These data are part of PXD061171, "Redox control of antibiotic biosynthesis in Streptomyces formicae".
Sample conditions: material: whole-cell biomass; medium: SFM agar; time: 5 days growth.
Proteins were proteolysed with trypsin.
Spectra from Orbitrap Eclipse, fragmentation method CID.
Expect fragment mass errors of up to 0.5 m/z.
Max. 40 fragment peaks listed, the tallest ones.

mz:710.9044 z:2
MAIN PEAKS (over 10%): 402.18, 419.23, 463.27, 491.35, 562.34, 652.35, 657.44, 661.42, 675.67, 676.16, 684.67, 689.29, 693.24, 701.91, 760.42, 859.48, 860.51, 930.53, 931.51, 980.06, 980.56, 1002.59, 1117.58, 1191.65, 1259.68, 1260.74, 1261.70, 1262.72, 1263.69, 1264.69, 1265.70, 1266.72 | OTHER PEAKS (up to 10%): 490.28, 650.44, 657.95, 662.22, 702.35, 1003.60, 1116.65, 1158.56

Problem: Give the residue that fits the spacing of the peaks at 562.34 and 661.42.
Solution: The step is 99.08; valine (V) has residue mass 99.07 and matches it.

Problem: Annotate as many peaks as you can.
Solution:
y3-NH3 402.18
y3 419.23
a1 463.27
y4 490.28
b1 491.35
b2 562.34
b3 661.42
y6 689.29
precursor-H2O^2+ 701.91
y7 760.42
y8 859.48
b5 860.51
y9 930.53
b7 1002.59
b7 13C 1003.60

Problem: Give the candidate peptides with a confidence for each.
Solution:
1) [TMTpro]-WAVAQAAPFR: secure

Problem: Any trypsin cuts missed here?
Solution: It has none.